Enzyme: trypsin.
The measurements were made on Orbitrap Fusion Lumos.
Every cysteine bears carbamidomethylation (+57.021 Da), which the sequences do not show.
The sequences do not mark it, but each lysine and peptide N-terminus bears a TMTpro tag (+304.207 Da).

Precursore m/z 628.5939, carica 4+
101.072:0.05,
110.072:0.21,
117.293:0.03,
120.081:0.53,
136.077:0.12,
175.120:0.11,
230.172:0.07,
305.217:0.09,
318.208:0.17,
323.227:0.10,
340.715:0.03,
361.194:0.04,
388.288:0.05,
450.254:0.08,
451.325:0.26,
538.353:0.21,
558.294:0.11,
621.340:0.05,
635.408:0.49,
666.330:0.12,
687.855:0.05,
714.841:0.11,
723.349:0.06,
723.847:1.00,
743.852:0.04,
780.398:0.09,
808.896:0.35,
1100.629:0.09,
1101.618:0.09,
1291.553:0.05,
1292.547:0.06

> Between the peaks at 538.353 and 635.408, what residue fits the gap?
Observed difference: 97.055. Matching residue: proline (P). Residue mass: 97.053.

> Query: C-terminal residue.
K = lysine.

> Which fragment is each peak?
451.33 y(1) +K, 538.35 y(2) +S, 635.41 y(3) +P, 318.21 y(3)++, 450.25 b(5)++, 558.29 b(7)++ +SE, 666.33 b(9)++ +TD, 723.85 b(10)++ +D, 780.40 b(11)++ +I, 808.90 b(12)++ +G, 340.72 b(3)-NH3++, 714.84 b(10)-H2O++, 110.07 immonium H, 120.08 immonium F, 305.22 cleaved tag

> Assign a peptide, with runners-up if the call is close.
RVHSDSETDDIGFIPSK (99%)

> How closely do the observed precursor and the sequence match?
The theoretical value, m/z 628.5888, yields a relative error of +8.1 ppm.

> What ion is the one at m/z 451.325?
mz=451.325; ion=y(1); description=the last residue (K), charge 1+